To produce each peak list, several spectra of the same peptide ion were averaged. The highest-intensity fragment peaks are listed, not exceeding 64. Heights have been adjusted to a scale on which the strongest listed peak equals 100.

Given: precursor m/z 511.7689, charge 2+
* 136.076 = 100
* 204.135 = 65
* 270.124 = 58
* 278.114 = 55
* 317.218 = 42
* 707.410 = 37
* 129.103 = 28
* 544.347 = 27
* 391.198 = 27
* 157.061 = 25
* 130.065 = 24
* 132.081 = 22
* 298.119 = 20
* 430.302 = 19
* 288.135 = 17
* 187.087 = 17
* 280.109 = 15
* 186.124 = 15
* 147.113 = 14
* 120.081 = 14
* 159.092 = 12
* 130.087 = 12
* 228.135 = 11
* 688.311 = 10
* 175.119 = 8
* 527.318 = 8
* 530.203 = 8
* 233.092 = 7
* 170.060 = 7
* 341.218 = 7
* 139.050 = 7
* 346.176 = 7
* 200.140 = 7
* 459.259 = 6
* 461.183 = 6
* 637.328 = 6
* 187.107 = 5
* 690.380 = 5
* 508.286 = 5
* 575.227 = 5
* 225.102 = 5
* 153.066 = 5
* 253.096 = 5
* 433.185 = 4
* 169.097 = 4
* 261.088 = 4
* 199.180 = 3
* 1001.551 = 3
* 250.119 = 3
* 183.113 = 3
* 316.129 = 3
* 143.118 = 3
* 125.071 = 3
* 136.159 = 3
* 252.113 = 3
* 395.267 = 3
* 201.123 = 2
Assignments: 147.113 -> y1, 204.135 -> y2, 317.218 -> y3, 430.302 -> y4, 544.347 -> y5, 707.410 -> y6, 316.129 -> b2, 129.103 -> y1-H2O, 130.087 -> y1-NH3, 186.124 -> y2-H2O, 187.107 -> y2-NH3, 527.318 -> y5-NH3, 690.380 -> y6-NH3, 298.119 -> b2-H2O, 461.183 -> b3-H2O, 575.227 -> b4-H2O, 688.311 -> b5-H2O, 288.135 -> a2, 200.140 -> internal-NL-CO, 228.135 -> internal-NL, 250.119 -> internal-YN-CO, 278.114 -> internal-YN, 341.218 -> internal-NLL, 391.198 -> internal-YNL, 136.076 -> Y immonium, 159.092 -> W immonium
Top candidate: EWYNLLGK, 99%
Mods: none | Monoisotopic mass: 1021.5233 Da | Cleavages seen: 6 of 7

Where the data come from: The sample was taken from Escherichia coli. MS/MS fragmentation: HCD.